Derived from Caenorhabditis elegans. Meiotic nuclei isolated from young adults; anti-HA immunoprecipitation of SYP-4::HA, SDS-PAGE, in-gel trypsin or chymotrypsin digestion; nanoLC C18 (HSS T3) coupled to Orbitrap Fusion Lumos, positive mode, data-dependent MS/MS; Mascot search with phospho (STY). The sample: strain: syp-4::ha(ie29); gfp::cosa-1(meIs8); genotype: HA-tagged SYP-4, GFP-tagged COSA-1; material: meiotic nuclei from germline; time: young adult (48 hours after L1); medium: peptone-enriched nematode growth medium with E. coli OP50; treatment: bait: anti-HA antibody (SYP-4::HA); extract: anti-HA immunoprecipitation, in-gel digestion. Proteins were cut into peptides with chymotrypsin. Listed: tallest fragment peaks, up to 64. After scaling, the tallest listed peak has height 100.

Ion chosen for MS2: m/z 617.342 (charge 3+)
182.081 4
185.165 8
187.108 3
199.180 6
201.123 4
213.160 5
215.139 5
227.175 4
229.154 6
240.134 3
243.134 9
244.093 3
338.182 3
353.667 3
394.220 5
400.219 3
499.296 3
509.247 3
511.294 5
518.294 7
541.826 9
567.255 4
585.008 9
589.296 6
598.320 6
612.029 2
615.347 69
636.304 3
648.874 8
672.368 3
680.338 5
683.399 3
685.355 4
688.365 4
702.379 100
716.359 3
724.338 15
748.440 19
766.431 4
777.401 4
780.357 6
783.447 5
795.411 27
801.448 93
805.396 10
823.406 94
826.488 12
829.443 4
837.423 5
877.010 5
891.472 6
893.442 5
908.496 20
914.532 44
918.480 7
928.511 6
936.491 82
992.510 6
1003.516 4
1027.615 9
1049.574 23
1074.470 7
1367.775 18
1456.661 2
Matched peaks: y4 at 518.294, y5 at 615.347, y6 at 702.379, y7 at 801.448, y8 at 914.532, y9 at 1027.615, b3 at 394.220, b4 at 509.247, b7 at 724.338, b8 at 823.406, b9 at 936.491, b10 at 1049.574, y2-H2O at 243.134, y3-NH3 at 400.219, y5-NH3 at 598.320, y6-NH3 at 685.355, b2-NH3 at 240.134, b7-H2O 2+ at 353.667, b8-H2O at 805.396, b9-H2O at 918.480, a8 at 795.411, a9 at 908.496, internal VI-CO at 185.165, internal VS at 187.108, internal II-CO at 199.180, internal VI at 213.160, internal II at 227.175
Proposed peptide: KQHN(+0.98)GTGVIIVSPTREL, almost certain
Modified residues: deamidation on N4 | Molecular formula: C80H136N24O26 | Monoisotopic mass: 1849.0058 Da | Matched intensity: 76% | Backbone bonds with an ion: 9 of 16 | Protein match: ATP-dependent RNA helicase (B0511.6, O61815)